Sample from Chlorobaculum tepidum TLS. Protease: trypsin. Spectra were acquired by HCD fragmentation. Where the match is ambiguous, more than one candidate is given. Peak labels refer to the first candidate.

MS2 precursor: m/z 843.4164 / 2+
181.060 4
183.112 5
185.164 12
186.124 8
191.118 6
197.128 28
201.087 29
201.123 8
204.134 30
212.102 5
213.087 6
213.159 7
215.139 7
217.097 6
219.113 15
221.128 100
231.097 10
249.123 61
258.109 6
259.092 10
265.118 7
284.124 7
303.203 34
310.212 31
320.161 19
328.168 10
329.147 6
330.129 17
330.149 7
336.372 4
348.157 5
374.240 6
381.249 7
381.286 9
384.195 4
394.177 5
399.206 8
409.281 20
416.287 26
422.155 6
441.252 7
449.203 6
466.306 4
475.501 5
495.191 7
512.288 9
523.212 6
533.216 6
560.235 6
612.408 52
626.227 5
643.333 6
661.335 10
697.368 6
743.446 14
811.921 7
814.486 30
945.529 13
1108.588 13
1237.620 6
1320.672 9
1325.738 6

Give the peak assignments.
- y2+, 204.13
- y3+, 303.20
- y4+, 416.29
- y6+, 612.41
- y7+, 743.45
- y8+, 814.49
- y9+, 945.53
- y10+, 1108.59
- b2+, 249.12
- b3+, 320.16
- b4+, 449.20
- y2-H2O+, 186.12
- b5-H2O+, 560.24
- a2+, 221.13
- int(VI-CO), 185.16
- int(FA-CO), 191.12
- int(PV), 197.13
- int(AE), 201.09
- int(VI), 213.16
- int(FA), 219.11
- int(EE-CO), 231.10
- int(EE), 259.09
- int(PVI), 310.21
- int(MPV), 328.17
- int(AEE), 330.13
- int(FAE), 348.16
- int(AMPV), 399.21
- int(PVIV), 409.28
- int(EEY), 422.16
- int(MPVI), 441.25
- int(PVIVG), 466.31
- int(EYMA), 495.19

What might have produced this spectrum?
TFAEEYMAMPVIVGK
How sure: secure, 99%

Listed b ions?
b2, b3 and b4.

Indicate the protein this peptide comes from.
Proline--tRNA ligase (proS, Q8KCD1), residues 182 to 196.

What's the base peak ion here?
The peak at m/z 221.128 is a2+: the first 2 residues (TF), charge 1+, minus CO.

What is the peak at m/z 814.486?
Ion y8+ is the peak at m/z 814.486: the last 8 residues (AMPVIVGK), charge 1+.